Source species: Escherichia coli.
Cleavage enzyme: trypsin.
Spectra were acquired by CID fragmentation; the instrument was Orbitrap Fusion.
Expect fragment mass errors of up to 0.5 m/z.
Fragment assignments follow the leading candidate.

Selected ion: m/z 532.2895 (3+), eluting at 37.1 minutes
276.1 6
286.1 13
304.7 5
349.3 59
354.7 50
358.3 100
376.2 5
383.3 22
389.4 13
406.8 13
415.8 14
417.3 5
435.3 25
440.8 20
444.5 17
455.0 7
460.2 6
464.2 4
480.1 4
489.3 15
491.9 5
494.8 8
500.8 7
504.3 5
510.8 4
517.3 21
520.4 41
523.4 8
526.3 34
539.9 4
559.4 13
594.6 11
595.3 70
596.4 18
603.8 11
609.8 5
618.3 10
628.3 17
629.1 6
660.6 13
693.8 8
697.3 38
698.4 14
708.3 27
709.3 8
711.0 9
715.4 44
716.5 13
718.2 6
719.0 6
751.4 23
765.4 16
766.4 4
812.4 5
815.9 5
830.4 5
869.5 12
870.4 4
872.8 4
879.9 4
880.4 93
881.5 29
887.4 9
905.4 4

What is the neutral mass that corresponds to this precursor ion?
Applying (m/z − 1.00728) × 3 yields 1593.847 Da.

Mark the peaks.
- y2 +TR, 276.1
- y4 +AL, 460.2
- y5 +G, 517.3
- y6 +T, 618.3
- y7 +P, 715.4
- y7++, 358.3
- y8 +D, 830.4
- y8++, 415.8
- y9 +G, 887.4
- y9++, 444.5
- y10++ +I, 500.8
- b2 +(tmt)-YA, 464.2
- b3 +M, 595.3
- b4 +I, 708.3
- b4++, 354.7
- b5 +G, 765.4
- b6 +D, 880.4
- b6++, 440.8
- b7++ +P, 489.3
- b8++ +T, 539.9
- b10++ +GA, 603.8
- b11++ +L, 660.6
- b12++ +T, 711.0
- y7-H2O++, 349.3
- y8-H2O++, 406.8
- y9-H2O, 869.5
- b9-H2O++, 559.4
- precursor-H2O+++, 526.3
- b3 isotope, 596.4
- b4 isotope, 709.3
- y7 isotope, 716.5
- b5 isotope, 766.4
- b6 isotope, 881.5

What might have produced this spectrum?
(tmt)-YAMIGDPTGALTR
How sure: high, 99%

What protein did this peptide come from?
Alkyl hydroperoxide reductase C (ahpC, P0AE10), residues 94 to 106.

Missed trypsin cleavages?
None.